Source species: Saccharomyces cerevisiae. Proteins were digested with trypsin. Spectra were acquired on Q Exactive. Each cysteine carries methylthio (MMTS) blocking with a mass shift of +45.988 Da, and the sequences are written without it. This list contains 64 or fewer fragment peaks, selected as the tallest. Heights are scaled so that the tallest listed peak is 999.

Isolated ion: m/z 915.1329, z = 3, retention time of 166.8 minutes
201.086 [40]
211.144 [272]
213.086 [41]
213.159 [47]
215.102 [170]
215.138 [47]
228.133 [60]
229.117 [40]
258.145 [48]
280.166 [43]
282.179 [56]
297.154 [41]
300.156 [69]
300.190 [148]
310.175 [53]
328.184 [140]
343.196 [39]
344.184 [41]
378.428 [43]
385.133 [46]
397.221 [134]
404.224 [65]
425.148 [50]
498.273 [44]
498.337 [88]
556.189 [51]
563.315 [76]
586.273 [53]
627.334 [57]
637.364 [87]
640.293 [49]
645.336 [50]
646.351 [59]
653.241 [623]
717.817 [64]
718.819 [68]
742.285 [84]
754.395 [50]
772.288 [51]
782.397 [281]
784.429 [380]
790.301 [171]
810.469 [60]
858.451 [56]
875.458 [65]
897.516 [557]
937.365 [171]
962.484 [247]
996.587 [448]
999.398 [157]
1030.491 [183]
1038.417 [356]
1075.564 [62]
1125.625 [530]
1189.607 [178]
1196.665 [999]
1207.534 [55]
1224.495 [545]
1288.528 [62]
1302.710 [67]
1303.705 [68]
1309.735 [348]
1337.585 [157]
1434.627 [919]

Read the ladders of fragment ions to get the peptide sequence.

At charge 3+, a precursor m/z of 915.1329 gives a neutral mass of 2742.377 Da.

From the C-terminus, the y series, with water plus one proton (19.018) as its origin:
y? 425.148: +406.130 = a gap, left open
y? 556.189: +131.041 = M
y? 653.241: +97.052 = P
y? 790.301: +137.060 = H
y? 937.365: +147.064 = F
y? 1038.417: +101.052 = T
y? 1224.495: +186.078 = W
y? 1337.585: +113.090 = L/I
y? 1434.627: +97.042 = P
End of the y ladder to MH+: 1308.76 = a gap, left open

The b series is read from the N-terminus and starts from a proton (1.007):
b? 300.190: +299.183 = maybe L/I + W; order not shown
b? 637.364: +337.174 = a gap, left open
b? 784.429: +147.065 = F
b? 897.516: +113.087 = L/I
b? 996.587: +99.071 = V
b? 1125.625: +129.038 = E
b? 1196.665: +71.040 = A
b? 1309.735: +113.070 = L/I

These singly charged ions give only part of the sequence: [gap 299.183][gap 337.174]FLVEALPLWTFHPM[gap 406.130]. I and L are not distinguished.

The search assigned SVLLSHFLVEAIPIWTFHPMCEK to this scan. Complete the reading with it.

299.183 = SVL (calculated 299.185)
337.174 = LSH (calculated 337.175)
406.130 = C(mmts)EK (calculated 406.134)
Total: 2742.374 Da calculated, 2742.377 Da from the precursor.

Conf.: 0.99
Peak labels:
1196.665 b11
1434.627 y11
653.241 y5
897.516 b8
1224.495 y9
1125.625 b10
996.587 b9
784.429 b7
1038.417 y8
1309.735 b12
782.397 int PIWTFH
211.144 int IP
937.365 y7
790.301 y6
1337.585 y10
300.190 b3
397.221 int PIW
637.364 b6
563.315 b10(2+)
300.156 int VEA
717.817 y11(2+)
282.179 b3-H2O
772.288 y6-H2O
556.189 y4
645.336 int PIWTF
425.148 y3
258.145 y2-H2O
213.159 int VL
201.086 int EA
229.117 int VE